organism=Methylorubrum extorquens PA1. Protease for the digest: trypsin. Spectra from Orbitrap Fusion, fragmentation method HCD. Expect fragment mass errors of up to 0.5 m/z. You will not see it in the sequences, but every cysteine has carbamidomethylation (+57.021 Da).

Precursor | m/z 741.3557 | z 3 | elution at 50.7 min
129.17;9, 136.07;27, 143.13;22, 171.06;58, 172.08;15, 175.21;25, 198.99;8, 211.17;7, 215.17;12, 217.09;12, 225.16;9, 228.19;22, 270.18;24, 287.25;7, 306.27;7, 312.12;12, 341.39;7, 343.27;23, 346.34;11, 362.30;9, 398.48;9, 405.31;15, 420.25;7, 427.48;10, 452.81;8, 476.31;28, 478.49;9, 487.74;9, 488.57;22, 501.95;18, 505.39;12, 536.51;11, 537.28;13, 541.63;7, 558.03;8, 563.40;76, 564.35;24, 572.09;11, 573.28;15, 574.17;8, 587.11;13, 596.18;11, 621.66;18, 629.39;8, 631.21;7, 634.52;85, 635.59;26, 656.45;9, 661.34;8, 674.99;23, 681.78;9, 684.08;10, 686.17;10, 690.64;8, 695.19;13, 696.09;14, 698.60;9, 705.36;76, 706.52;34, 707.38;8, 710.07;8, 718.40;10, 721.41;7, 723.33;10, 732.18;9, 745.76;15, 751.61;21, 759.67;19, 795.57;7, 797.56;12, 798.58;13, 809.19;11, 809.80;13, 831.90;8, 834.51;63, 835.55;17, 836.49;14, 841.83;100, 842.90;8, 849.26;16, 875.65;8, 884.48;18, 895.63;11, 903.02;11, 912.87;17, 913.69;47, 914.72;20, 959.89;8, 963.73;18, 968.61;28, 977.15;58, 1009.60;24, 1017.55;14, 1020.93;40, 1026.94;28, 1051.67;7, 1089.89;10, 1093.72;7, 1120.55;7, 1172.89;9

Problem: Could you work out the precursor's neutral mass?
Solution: 2221.045 Da. Working: subtract the proton mass 1.00728 from the m/z, then multiply by 3.

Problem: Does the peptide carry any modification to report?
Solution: No.

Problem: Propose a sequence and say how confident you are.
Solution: VAVQGARDPDYSEEAASAVMR
ID confidence: near certain

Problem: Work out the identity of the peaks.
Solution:
imm. Y 136.07
a2 143.13
b2 171.06
y1 175.21
b3 270.18
y2 306.27
y3 405.31
y4 476.31
b10^2+ 505.39
y5 563.40
y5 iso1 564.35
b11^2+ 587.11
y6 634.52
y6 iso1 635.59
b13^2+ 695.19
y7 705.36
y7 iso1 706.52
b14^2+ 759.67
b8 797.56
y8 834.51
y8 iso1 835.55
y15^2+ 849.26
y16-18^2+ 875.65
y16^2+ 884.48
y18^2+ 977.15
b10 1009.60

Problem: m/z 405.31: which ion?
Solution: For m/z 405.31, the assignment is y3: the last 3 residues (VMR), charge 1+.

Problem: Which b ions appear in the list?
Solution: b2, b3, b8, b10, b11, b13 and b14.

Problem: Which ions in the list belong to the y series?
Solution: y1, y2, y3, y4, y5, y6, y7, y8, y15, y16 and y18.

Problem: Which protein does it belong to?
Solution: Arginine biosynthesis bifunctional protein ArgJ (argJ, A0AAX3WFL6), residues 357 to 377.